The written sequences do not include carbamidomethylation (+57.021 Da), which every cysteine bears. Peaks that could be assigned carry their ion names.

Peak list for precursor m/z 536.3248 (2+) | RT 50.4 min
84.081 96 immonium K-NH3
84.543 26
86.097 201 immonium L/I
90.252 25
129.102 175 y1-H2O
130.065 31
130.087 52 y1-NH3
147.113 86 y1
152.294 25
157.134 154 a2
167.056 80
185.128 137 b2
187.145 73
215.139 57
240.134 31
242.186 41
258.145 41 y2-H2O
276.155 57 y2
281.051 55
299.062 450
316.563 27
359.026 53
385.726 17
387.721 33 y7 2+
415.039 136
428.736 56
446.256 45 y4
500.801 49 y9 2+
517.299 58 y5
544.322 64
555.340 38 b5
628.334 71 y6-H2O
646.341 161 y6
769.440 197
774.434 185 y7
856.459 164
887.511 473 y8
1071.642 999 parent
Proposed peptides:
1. ALLKEAGLEK, probability 99%
Precursor mass error: +1.4 ppm; Share of listed intensity explained: 66%

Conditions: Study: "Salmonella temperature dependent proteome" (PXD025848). The analysed material came from Salmonella enterica subsp. enterica serovar Typhimurium str. 14028S. The study examines how Salmonella Typhimurium adapts its proteome to growth outside the host, combining nutrient-rich (LB) or minimal (PCN) medium with growth temperatures from 8 °C to 37 °C. Whole-cell lysates of wild-type cultures at late-log phase were analysed by label-free quantification, with three biological replicates per condition. Each lower temperature was compared with 37 °C in the same medium. Sample details: strain: 14028s (NCTC 12023); genotype: wild type; material: whole cell lysate; treatment: growth temperature 20 °C; medium: LB medium. Proteins were proteolysed with trypsin. For these measurements the instrument was Q Exactive.